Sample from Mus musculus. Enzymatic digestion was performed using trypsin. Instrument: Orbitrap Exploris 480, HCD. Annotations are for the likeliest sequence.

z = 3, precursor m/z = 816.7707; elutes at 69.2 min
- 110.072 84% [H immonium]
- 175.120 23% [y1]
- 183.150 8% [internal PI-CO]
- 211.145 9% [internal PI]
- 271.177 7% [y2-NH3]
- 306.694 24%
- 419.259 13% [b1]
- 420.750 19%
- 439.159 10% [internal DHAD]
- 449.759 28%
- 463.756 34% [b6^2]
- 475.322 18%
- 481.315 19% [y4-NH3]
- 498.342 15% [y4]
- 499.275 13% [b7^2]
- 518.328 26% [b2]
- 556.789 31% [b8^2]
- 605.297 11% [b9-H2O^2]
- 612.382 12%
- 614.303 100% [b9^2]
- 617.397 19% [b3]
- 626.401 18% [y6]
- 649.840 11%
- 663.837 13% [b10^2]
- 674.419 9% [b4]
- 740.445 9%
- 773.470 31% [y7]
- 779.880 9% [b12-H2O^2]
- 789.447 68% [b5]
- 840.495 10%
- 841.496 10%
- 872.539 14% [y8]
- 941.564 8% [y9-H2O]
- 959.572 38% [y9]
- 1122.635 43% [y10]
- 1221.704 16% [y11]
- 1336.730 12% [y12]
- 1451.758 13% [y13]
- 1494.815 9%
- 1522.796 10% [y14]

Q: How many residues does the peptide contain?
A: Residues: 20.

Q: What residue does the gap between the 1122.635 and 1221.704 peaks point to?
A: The observed gap, 99.069, agrees with the residue mass of valine (V), 99.068.

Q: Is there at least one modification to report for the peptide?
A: Yes. Reportable: a TMTpro tag on the N-terminus.

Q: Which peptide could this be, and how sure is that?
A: [+304.2071]-NVVGDHADDVYSVFGAPILR
Chance of being right: 0.99
Alternatives: -

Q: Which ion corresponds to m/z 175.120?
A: At m/z 175.120: y1, corresponding to the last residue (R), charge 1+.

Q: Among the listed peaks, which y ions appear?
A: y1, y4, y6, y7, y8, y9, y10, y11, y12, y13 and y14.

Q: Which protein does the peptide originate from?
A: Carboxylesterase 1F (Ces1f, Q91WU0), residues 461 to 480.